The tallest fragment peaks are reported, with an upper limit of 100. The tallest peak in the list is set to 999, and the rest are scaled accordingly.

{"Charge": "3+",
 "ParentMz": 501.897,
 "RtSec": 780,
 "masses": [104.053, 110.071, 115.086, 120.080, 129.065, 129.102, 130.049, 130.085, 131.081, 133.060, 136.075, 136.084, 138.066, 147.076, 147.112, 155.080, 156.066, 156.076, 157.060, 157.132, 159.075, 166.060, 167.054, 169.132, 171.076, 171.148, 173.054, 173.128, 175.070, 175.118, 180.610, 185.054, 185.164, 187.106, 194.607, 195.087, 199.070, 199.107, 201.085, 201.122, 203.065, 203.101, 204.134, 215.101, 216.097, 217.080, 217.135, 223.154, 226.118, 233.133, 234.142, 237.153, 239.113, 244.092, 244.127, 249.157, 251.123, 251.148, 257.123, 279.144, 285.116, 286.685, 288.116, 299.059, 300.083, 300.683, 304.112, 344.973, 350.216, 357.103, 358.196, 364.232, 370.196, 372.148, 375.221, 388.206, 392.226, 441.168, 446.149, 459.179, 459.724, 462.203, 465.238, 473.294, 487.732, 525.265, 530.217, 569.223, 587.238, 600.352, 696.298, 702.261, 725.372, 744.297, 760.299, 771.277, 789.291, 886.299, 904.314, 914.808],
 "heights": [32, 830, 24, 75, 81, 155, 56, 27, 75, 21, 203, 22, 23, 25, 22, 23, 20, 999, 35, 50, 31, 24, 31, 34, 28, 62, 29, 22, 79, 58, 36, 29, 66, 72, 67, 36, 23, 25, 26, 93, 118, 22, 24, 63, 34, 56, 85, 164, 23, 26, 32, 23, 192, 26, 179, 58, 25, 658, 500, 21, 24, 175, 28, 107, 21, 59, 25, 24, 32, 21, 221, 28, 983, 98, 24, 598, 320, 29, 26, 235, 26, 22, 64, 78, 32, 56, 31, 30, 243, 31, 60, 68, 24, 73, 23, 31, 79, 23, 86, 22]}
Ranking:
- HLHIVDSDGASDTH (confident)
Formula: C62H94N20O24 | Monoisotopic mass: 1502.6750 Da | Matched intensity: 70% | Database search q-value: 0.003 | Observed mass: 1502.669 Da | Peptide ends: one end was not made by the enzyme
Peaks accounted for: y1 156.076, b3-H2O 370.196, H immonium 110.071, b2 251.148, b3 388.206, y2 257.123, y6 587.238, y4 459.179, b6^2 358.196, y2-H2O 239.113, a2 223.154, int. DS 203.065, y3 372.148, y9 904.314, y2^2 129.065, int. DS-CO 175.070, y8 789.291, int. AS-CO 131.081, int. VD-CO 187.106, y7 702.261, b3^2 194.607, int. VD 215.101, b5^2 300.683, int. DT 217.080, int. GAS 216.097, int. HIV 350.216, b9^2 487.732, int. AS 159.075, b5 600.352, y5 530.217, y8-H2O 771.277, y6-H2O 569.223, int. DS-H2O 185.054, int. DG 173.054, y4-H2O 441.168, int. LHI 364.232, int. DGA 244.092, int. SDT 304.112, y6-H2O^2 285.116, int. DT-H2O 199.070, y9-H2O 886.299, y1-H2O 138.066

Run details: The sample was digested using trypsin. Fragmentation by HCD.